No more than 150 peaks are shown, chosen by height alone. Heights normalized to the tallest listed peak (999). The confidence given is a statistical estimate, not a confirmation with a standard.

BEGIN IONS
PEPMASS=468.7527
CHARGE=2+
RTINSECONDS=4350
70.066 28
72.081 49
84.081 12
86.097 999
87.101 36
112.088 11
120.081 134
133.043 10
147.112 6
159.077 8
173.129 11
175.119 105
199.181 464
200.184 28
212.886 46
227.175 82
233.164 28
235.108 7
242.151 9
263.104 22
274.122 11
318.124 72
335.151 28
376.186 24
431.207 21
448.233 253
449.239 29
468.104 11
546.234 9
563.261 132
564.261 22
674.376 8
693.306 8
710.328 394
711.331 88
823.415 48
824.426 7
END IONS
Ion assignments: y1 at 175.119, y2 at 335.151, y3 at 448.233, y4 at 563.261, y5 at 710.328, y6 at 823.415, b2 at 227.175, y2-NH3 at 318.124, y3-NH3 at 431.207, y4-NH3 at 546.234, y5-NH3 at 693.306, a2 at 199.181, internal FD-CO at 235.108, internal FD at 263.104, internal LC[+57.0215] at 274.122, internal LFD at 376.186, immonium L/I at 86.097, immonium R-NH3 at 112.088, immonium F at 120.081, immonium C(cam) at 133.043, immonium L/I iso1 at 87.101, a2 iso1 at 200.184, y3 iso1 at 449.239, y4 iso1 at 564.261, y5 iso1 at 711.331, y6 iso1 at 824.426
Peptide: LLFDLC[+57.0215]R
Probability: 0.99
Modifications: carbamidomethylation on C6; Error: +1.0 ppm; Explained intensity: 93%; Bond coverage: 6 of 6; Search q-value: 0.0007; Organism: Dreissena polymorpha; Neutral mass: 935.491 Da; Stretches of unproven order: none

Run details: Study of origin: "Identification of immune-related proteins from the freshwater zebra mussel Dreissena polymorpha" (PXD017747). The sample was prepared from Dreissena polymorpha. Proteolysis: trypsin. Acquisition instrument: Q Exactive HF.